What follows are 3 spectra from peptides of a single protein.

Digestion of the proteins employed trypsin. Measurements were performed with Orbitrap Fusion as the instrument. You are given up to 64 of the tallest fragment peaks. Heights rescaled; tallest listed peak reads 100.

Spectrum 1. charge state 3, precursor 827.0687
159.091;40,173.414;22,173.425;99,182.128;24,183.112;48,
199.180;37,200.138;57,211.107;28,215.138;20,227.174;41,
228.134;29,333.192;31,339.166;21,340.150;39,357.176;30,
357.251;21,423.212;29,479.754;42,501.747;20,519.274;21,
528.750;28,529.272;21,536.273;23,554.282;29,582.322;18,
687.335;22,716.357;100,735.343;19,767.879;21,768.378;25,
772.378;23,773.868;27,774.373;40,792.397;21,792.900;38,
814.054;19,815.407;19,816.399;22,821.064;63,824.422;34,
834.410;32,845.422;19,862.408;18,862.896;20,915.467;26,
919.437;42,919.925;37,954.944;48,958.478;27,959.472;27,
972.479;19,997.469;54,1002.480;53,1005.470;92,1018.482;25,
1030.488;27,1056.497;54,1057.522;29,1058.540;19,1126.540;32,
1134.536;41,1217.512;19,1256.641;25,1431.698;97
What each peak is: 333.19 = y2; 519.27 = y3; 735.34 = y5; 834.41 = y6; 997.47 = y7; 1134.54 = y8; 1431.70 = y11; 716.36 = y11++; 862.41 = y13++; 954.94 = y15++; 1005.47 = y16++; 1126.54 = y18++; 228.13 = b2; 357.18 = b3; 919.44 = b8; 816.40 = y6-H2O; 211.11 = b2-NH3; 339.17 = b3-H2O; 340.15 = b3-NH3; 554.28 = b5-NH3; 1030.49 = b9-H2O; 200.14 = a2; 821.06 = precursor-H2O+++; 215.14 = internal IT; 159.09 = imm W
Putative peptide: QVEITANYEPSLHYVSEWWK (confident)

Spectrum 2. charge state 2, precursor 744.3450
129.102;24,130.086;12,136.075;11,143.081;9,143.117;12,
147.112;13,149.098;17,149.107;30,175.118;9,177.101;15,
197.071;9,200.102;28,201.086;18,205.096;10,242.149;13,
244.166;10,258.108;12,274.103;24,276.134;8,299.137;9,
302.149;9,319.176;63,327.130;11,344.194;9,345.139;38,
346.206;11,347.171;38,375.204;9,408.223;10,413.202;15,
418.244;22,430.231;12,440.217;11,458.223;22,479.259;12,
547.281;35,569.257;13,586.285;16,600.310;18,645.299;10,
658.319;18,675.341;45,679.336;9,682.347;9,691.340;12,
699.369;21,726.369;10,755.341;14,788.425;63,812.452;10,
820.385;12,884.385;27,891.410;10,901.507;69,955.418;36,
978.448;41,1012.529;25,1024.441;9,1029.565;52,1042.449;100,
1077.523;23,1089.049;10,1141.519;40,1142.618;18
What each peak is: 147.11 = y1; 408.22 = y3; 479.26 = y4; 755.34 = y6; 884.39 = y7; 955.42 = y8; 1042.45 = y9; 1141.52 = y10; 143.08 = b2; 200.10 = b3; 347.17 = b4; 129.10 = y1-H2O; 130.09 = y1-NH3; 691.34 = y6-CH4SO; 820.39 = y7-CH4SO; 978.45 = y9-CH4SO; 1024.44 = y9-H2O; 1077.52 = y10-CH4SO; 319.18 = a4; 276.13 = internal AGF; 375.20 = internal AGFV
Putative peptide: AAGFVSAEEM[+15.9949]ANFK (confident)

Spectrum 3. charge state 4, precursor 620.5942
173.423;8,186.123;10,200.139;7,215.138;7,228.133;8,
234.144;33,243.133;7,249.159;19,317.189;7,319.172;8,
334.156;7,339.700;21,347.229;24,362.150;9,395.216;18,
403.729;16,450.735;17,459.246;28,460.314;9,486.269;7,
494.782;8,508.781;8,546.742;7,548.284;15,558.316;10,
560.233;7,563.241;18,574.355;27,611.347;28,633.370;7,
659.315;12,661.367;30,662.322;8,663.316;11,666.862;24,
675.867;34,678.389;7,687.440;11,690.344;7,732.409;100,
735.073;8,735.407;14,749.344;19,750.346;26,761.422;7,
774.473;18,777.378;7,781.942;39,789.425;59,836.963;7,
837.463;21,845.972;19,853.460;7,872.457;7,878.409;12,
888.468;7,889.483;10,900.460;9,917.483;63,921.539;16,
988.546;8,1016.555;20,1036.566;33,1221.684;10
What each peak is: 234.14 = y2; 347.23 = y3; 460.31 = y4; 574.36 = y5; 687.44 = y6; 774.47 = y7; 921.54 = y8; 1036.57 = y9; 1221.68 = y11; 611.35 = y11++; 675.87 = y12++; 732.41 = y13++; 781.94 = y14++; 845.97 = y15++; 735.07 = y19+++; 548.28 = b4; 661.37 = b5; 789.43 = b6; 395.22 = b6++; 917.48 = b7; 459.25 = b7++; 1016.56 = b8; 508.78 = b8++; 666.86 = y12-H2O++; 836.96 = y15-H2O++; 837.46 = y15-NH3++; 900.46 = b7-NH3; 450.74 = b7-NH3++; 249.16 = a2; 633.37 = a5; 889.48 = a7; 186.12 = internal GK; 200.14 = internal QV-CO; 215.14 = internal LE-CO; 228.13 = internal QV; 243.13 = internal LE; 735.41 = y19+++ isotope
Putative peptide: YIRDLQQVLEGKDFSINIISK (confident)

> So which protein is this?
Glucose-6-phosphate isomerase (pgi, C0CUR2, [Clostridium] asparagiforme).

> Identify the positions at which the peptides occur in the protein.
AAGFVSAEEMANFK (26-39), YIRDLQQVLEGKDFSINIISK (139-159), QVEITANYEPSLHYVSEWWK (281-300).

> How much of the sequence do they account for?
55 of 463 amino acid residues (12%).